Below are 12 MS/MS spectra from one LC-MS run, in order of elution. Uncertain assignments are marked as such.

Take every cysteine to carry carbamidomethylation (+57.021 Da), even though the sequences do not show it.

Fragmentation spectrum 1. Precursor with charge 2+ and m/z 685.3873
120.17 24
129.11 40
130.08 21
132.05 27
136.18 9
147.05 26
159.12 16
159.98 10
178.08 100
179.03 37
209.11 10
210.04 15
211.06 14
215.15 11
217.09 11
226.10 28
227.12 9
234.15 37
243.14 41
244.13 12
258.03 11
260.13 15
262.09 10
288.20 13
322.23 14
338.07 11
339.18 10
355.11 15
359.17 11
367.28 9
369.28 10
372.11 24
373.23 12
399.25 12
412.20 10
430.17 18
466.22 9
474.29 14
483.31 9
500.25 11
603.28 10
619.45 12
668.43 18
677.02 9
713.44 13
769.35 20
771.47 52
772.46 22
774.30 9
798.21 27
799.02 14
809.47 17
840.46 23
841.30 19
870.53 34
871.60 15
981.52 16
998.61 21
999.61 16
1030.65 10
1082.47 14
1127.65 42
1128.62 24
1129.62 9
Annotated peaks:
y1 +K 147.05
y2 +I 260.13
y3 +I 373.23
y7 870.53
y8 +K 998.61
b3 +EEL 372.11
b4 +K 500.25
y1-H2O 129.11
y2-NH3 243.14
y8-NH3 981.52
y7 iso1 871.60
y8 iso1 999.61
Rank 1: EELKPDERIIK
Posterior probability: 75%
Other candidates: none in contention
Measured neutral mass: 1368.760 Da

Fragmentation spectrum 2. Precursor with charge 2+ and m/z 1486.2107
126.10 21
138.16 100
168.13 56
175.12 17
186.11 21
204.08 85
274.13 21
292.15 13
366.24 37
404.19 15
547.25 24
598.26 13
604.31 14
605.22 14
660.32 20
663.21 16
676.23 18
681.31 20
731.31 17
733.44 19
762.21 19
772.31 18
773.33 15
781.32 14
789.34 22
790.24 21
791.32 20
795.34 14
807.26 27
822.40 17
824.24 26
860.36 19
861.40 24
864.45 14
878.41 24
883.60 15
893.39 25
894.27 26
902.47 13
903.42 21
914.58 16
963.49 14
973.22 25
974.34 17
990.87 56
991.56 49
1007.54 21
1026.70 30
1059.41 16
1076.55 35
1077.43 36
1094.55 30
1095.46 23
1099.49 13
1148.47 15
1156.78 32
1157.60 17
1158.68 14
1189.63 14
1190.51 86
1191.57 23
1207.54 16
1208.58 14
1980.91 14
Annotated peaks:
y1 +R 175.12
y3 +TK 404.19
y5 +SI 604.31
y6 +E 733.44
y7 +Q 861.40
y10 +SNQ 1190.51
y15++ 864.45
y18 +PGV 1980.91
y18++ 990.87
y19++ +A 1026.70
y21++ +FL 1156.78
b6 660.32
b7 +F 807.26
b9 +LA 991.56
b7-H2O 789.34
b8-H2O 902.47
b8-NH3 903.42
b9-H2O 973.22
a9 963.49
y10 iso1 1191.57
Rank 1: LSENTDFLAPGVSSFTDSNQQESITKR
Posterior probability: 90%
Other candidates: none in contention
Backbone bonds with an ion: 11 of 26 | Measured neutral mass: 2970.407 Da

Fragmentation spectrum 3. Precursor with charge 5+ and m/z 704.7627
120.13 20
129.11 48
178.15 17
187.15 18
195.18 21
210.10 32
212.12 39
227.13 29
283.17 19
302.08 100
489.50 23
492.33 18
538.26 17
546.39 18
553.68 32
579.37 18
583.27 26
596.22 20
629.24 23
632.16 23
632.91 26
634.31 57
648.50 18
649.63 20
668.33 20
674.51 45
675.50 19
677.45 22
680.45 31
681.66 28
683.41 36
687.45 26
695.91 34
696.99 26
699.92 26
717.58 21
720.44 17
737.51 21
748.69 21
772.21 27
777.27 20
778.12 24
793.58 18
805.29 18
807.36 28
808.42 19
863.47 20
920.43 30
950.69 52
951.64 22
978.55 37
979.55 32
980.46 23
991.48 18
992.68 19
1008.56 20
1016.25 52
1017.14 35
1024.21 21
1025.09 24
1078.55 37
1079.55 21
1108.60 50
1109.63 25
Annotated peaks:
y4 492.33
y6 +DL 720.44
y7 +S 807.36
y8 +L 920.43
y9 +A 991.48
y14++ 737.51
b2 +GH 195.18
b8 793.58
b10++ +AL 489.50
b15++ 717.58
b19++ 950.69
b19+++ 634.31
b20++ +M(+15.99) 1024.21
b20+++ 683.41
y1-H2O 129.11
y10 or b11 1078.55
y7 iso1 808.42
Rank 1: GHGKKVADALTNAVAHVDDM(+15.99)PNALSALSDLHAHK
Posterior probability: 99%
Other candidates: none in contention
Backbone bonds with an ion: 11 of 33 | Measured neutral mass: 3518.777 Da

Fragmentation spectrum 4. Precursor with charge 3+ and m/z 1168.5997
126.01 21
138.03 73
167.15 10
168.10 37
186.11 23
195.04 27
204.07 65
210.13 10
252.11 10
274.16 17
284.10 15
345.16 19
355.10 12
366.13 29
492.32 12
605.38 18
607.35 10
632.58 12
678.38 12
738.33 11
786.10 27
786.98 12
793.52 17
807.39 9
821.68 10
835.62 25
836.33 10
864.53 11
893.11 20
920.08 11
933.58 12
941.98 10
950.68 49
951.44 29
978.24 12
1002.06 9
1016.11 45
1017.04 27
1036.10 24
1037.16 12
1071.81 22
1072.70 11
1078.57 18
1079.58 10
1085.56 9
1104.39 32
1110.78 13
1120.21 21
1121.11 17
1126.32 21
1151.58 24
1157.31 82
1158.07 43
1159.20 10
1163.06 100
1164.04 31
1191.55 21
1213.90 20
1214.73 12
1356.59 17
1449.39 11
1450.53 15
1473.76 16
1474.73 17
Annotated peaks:
y2 +HK 284.10
y3 +A 355.10
y4 +H 492.32
y5 +L 605.38
y7 +SD 807.39
y11 1191.55
y14 +PNA 1473.76
y19++ 1036.10
y20++ +A 1071.81
y26++ 1356.59
y28++ +AD 1449.39
y32+++ 1104.39
b2 +GH 195.04
b3 +G 252.11
b6 +KKV 607.35
b7 +A 678.38
b8 +D 793.52
b9 +A 864.53
b13++ 632.58
b16++ +VAH 786.10
b17++ +V 835.62
b18++ +D 893.11
b19++ +D 950.68
b20++ +M 1016.11
b23++ +PNA 1157.31
b29++ 1450.53
b33+++ 1120.21
a2 167.15
y10 or b11 1078.57
y23++ or b24++ 1213.90
y14 iso1 1474.73
Rank 1: GHGKKVADALTNAVAHVDDMPNALSALSDLHAHK
Posterior probability: 99%
Other candidates: none in contention
Backbone bonds with an ion: 21 of 33 | Measured neutral mass: 3502.777 Da

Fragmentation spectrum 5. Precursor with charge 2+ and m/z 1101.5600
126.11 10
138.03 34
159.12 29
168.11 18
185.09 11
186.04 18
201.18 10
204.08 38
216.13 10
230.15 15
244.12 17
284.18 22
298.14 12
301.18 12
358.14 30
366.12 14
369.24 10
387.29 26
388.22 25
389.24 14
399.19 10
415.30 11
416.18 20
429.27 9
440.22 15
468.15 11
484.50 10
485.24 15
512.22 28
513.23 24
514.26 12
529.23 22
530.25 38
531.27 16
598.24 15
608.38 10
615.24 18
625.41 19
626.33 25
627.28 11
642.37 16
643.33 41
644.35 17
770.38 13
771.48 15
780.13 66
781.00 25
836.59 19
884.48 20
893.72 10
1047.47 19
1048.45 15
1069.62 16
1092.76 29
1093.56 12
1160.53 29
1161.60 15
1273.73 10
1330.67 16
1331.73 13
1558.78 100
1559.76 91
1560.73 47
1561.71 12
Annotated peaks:
y12++ 780.13
b2 +AN 186.04
b4 +GD 358.14
b5 +A 429.27
b6 +T 530.25
b7 +L 643.33
b8 +K 771.48
b10 +FE 1047.47
b2-H2O 168.11
b6-H2O 512.22
b7-NH3 626.33
a7 615.24
parent-H2O++ 1092.76
b6 iso1 531.27
b7-NH3 iso1 627.28
b7 iso1 644.35
b10 iso1 1048.45
Rank 1: ANGDATLKFEPFVLHVQCR
Posterior probability: 90%
Other candidates: none in contention
Backbone bonds with an ion: 7 of 18 | Measured neutral mass: 2201.105 Da

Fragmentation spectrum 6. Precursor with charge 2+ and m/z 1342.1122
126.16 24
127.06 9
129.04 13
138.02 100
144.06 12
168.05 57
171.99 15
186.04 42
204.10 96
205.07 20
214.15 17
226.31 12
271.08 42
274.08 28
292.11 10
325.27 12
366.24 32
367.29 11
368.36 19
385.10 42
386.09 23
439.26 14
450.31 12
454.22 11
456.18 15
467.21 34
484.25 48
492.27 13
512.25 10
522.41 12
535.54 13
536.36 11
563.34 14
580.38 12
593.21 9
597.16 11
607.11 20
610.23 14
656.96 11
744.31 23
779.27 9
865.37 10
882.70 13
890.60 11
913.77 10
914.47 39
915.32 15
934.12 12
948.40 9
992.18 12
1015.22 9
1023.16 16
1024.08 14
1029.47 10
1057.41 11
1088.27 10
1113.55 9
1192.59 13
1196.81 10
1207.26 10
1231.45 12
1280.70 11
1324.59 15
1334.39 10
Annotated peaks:
y4 492.27
y5 +D 607.11
y6 +H 744.31
y8 +GL 914.47
y9 +D 1029.47
y10 +Y 1192.59
y21++ 1207.26
b2 +NG 171.99
b3 +V 271.08
b4 +N 385.10
b5 +V 484.25
b6 +I 597.16
y1-H2O 129.04
b5-NH3 467.21
a2 144.06
a5 456.18
y8 iso1 915.32
Rank 1: NGVNVISGPIFDYDYDGLHDTEDK
Posterior probability: 90%
Other candidates: none in contention
Backbone bonds with an ion: 11 of 23 | Measured neutral mass: 2682.210 Da

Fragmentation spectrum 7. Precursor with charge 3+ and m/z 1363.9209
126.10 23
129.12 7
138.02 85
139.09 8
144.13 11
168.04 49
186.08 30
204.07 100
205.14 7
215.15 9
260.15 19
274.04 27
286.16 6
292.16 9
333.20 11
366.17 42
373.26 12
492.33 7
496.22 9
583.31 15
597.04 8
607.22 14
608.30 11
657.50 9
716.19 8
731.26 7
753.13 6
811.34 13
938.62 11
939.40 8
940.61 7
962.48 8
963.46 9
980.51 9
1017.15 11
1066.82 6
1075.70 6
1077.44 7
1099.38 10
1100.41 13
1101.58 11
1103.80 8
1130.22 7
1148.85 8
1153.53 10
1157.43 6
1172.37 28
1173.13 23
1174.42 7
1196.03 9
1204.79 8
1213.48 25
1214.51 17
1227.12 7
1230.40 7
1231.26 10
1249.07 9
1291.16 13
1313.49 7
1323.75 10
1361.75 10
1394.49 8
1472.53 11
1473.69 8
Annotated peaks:
y3 +GEK 333.20
y4 +Y 496.22
y5 +S 583.31
y7 +NN 811.34
y9 +CQ 1099.38
y10 +N 1213.48
y12 +CV 1472.53
y19++ 1100.41
b2 +KY 292.16
b4 +SL 492.33
b8 962.48
b9 +I 1075.70
b12++ +ENW 753.13
y1-H2O 129.12
b2-H2O 274.04
b5 or y10++ 607.22
y10 iso1 1214.51
y12 iso1 1473.69
Rank 1: KYSLDPEEIENWVTEGPSEDEAVCVNCQNNSYGEK
Posterior probability: 90%
Other candidates: none in contention
Backbone bonds with an ion: 13 of 34 | Measured neutral mass: 4088.741 Da

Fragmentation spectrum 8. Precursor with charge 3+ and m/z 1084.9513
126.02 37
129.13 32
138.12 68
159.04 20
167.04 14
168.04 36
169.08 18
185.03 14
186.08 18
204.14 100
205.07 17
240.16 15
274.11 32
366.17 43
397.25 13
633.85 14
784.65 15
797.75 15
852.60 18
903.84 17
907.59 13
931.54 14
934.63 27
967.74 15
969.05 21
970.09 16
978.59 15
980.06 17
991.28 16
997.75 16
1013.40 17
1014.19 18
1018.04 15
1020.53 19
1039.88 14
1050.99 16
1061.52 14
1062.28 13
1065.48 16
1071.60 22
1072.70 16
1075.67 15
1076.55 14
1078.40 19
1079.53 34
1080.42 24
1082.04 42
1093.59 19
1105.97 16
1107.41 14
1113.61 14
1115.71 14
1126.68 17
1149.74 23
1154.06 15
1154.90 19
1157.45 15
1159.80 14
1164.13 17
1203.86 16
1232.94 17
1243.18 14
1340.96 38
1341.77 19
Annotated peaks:
y3 +HLK 397.25
y10 1159.80
y17++ 934.63
y18++ +L 991.28
y20++ +GF 1093.59
y21++ +L 1149.74
y22++ +W 1243.18
y24++ +PV 1340.96
y26+++ +EK 980.06
b21++ 1126.68
y1-H2O 129.13
b2-H2O 185.03
Imm-W 159.04
Rank 1: TTIEKPVWLGFLGPIIKAETGDKVYVHLK
Posterior probability: 90%
Other candidates: none in contention
Backbone bonds with an ion: 10 of 28 | Measured neutral mass: 3251.832 Da

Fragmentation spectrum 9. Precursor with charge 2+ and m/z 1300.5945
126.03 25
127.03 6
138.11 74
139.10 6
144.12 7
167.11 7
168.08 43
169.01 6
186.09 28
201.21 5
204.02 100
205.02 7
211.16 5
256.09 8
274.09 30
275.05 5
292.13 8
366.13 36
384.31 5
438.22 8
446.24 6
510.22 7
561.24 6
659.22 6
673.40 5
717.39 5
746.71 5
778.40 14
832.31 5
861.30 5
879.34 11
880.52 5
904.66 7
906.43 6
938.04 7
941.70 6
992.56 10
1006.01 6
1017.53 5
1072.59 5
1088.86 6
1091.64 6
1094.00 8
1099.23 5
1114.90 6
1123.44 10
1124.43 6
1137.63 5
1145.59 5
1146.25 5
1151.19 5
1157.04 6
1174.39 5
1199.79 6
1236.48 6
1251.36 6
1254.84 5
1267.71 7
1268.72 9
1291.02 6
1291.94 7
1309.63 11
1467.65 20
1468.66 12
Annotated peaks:
y7 778.40
y8 +T 879.34
y9 +L 992.56
y10 +M 1123.44
y11 +W 1309.63
y13 +GT 1467.65
b3 +GES 274.09
y6-H2O 673.40
y8-H2O 861.30
b3-H2O 256.09
b10-NH3 1017.53
y8 iso1 880.52
y10 iso1 1124.43
y13 iso1 1468.66
Rank 1: GESVTVTMDNVGTWMLTSMNSSPR
Posterior probability: 90%
Other candidates: none in contention
Backbone bonds with an ion: 7 of 23 | Measured neutral mass: 2599.174 Da

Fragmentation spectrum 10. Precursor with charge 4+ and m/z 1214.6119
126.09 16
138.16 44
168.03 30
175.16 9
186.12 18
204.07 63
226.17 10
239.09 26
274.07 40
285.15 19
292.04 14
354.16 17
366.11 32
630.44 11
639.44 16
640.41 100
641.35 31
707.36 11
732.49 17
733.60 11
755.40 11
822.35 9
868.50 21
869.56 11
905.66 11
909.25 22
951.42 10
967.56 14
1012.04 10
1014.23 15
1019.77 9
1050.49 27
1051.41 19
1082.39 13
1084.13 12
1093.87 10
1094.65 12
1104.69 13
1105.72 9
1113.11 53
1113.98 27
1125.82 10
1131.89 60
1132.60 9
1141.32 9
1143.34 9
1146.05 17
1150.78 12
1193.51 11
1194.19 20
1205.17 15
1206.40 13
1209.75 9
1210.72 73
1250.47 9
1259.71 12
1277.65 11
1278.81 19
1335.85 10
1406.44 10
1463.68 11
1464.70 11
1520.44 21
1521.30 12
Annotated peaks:
y1 +R 175.16
y5 707.36
y5++ 354.16
y17++ 1019.77
y30+++ 1194.19
b19++ 1143.34
y2-H2O 285.15
Rank 1: FGQEQCVQWLHLLSLSVVCCIFITQPLMVCLM(+15.99)ALGFAWKR
Posterior probability: 25%
Other candidates: FGQEQCVQWLHLLSLSVVCCIFITQPLM(+15.99)VCLMALGFAWKR (20%)
Measured neutral mass: 4854.418 Da

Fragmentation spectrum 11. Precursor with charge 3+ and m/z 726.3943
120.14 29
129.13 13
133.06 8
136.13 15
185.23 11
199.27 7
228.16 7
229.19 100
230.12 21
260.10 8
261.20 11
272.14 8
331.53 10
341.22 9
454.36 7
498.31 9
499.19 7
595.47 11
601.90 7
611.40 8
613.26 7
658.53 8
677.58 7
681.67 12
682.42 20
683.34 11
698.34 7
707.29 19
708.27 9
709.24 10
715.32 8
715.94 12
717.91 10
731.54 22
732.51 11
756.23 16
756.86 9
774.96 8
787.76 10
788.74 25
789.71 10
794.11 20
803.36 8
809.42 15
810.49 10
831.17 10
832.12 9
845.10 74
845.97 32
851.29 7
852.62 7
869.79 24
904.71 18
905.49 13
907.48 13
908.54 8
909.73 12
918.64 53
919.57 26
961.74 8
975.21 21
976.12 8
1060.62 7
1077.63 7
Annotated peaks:
y2 +PL 229.19
b2 +MQ 260.10
b8 1077.63
b12++ 731.54
b14++ +LN 845.10
b15++ +F 918.64
b16++ +L 975.21
y6-H2O 698.34
b8-NH3 1060.62
Imm-F 120.14
Rank 1: MQPWLRQHLGDVLNFLPL
Posterior probability: 99%
Other candidates: none in contention
Backbone bonds with an ion: 6 of 17 | Measured neutral mass: 2176.161 Da

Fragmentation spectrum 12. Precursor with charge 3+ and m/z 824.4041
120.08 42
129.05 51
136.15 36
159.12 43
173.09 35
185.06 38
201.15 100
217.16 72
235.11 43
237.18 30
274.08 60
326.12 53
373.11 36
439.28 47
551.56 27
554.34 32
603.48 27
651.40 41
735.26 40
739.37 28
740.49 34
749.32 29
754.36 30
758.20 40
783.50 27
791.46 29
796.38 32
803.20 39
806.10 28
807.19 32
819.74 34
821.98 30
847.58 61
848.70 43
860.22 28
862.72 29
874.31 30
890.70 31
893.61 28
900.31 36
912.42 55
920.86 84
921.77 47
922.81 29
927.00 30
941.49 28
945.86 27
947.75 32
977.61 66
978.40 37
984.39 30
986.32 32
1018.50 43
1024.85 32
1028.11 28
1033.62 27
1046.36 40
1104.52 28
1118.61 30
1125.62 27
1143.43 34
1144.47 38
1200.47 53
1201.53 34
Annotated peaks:
y2 +ES 235.11
b2 +SW 274.08
b3 +V 373.11
b8 984.39
b10 +SE 1200.47
b13++ +LSD 758.20
b14++ +P 807.19
b16++ +VE 920.86
b17++ +L 977.61
b13-H2O++ 749.32
Imm-F 120.08
Imm-W 159.12
b10 iso1 1201.53
Rank 1: SWVPHTFESELSDPVELLVAES
Posterior probability: 90%
Other candidates: none in contention
Backbone bonds with an ion: 9 of 21 | Measured neutral mass: 2470.190 Da

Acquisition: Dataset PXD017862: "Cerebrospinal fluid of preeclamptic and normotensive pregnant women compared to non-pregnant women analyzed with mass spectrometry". Material from Homo sapiens was analysed. The sample: material: cerebrospinal fluid; clinical group: preeclampsia. The peptides result from digestion with trypsin. Mass spectrometer: Orbitrap Fusion Lumos. Fragments were measured at unit resolution, so match them within 0.5 m/z.